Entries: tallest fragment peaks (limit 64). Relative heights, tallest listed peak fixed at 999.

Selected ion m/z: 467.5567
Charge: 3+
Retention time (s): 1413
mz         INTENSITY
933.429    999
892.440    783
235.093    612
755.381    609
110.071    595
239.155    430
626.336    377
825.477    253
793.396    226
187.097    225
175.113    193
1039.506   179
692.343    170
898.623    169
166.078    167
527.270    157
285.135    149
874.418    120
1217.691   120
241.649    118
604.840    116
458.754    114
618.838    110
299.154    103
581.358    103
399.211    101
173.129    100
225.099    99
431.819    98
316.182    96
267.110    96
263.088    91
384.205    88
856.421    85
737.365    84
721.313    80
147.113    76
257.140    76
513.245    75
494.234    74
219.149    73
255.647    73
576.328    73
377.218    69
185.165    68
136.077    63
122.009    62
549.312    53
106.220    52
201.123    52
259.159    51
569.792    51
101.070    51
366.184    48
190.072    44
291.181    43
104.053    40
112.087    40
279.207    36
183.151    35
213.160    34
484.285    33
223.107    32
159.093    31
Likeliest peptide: C[+45.9877]IVFHEVQHSR
Confidence in the match: secure, 99%
Modified residues: methylthio (MMTS) blocking on C1
Calculated mass: 1399.6489 Da
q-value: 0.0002
Neutral mass: 1399.648 Da
Order taken from the database: C1-I2, H9-R11
Identified fragments: 892.440: y7, 235.093: a2, 755.381: y6, 110.071: immonium H, 626.336: y5, 1039.506: y8, 527.270: y4, 399.211: y3, 263.088: b2, 384.205: VFH internal, 737.365: y6-18, 513.245: VFHE internal, 494.234: HEVQ internal, 122.009: a1, 569.792: y9(2+), 101.070: immonium Q, 112.087: immonium R-17

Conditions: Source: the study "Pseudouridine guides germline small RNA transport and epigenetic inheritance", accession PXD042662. Organism of origin: Arabidopsis thaliana. Sample conditions: extract: anti-GFP immunoprecipitation. The sample was digested using trypsin. The mass spectrometer was Orbitrap Exploris 480.